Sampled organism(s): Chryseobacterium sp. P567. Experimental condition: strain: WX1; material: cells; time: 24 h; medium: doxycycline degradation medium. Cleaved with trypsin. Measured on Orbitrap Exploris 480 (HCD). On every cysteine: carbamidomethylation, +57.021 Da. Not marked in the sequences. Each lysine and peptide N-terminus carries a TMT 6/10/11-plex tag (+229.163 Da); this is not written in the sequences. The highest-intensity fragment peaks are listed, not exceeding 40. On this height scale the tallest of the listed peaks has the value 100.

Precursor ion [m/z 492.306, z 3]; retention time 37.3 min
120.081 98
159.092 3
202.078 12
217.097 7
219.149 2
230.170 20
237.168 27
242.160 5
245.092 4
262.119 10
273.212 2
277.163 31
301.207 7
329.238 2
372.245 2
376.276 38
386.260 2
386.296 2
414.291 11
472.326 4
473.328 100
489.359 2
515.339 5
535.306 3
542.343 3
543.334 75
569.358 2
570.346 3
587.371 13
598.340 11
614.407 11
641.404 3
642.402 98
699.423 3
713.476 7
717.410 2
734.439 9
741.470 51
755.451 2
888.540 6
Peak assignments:
imm(F): 120.081
tag ion: 230.170
y2^2: 237.168
int FN: 262.119
a1: 273.212
b1: 301.207
y1: 376.276
a2: 386.296
b2: 414.291
y2: 473.328
a3: 515.339
b3: 543.334
y3-18: 569.358
y3-17: 570.346
y3: 587.371
a4: 614.407
b4: 642.402
a5: 713.476
y4-17: 717.410
y4: 734.439
b5: 741.470
b6: 888.540
Leading candidate: ALEVVFNPK
Reliability: 99%
Other candidates: none
PTMs: only the fixed ones
Share of listed intensity explained: 85%
Precursor neutral mass: 1473.896 Da
Termini: one end was not made by the enzyme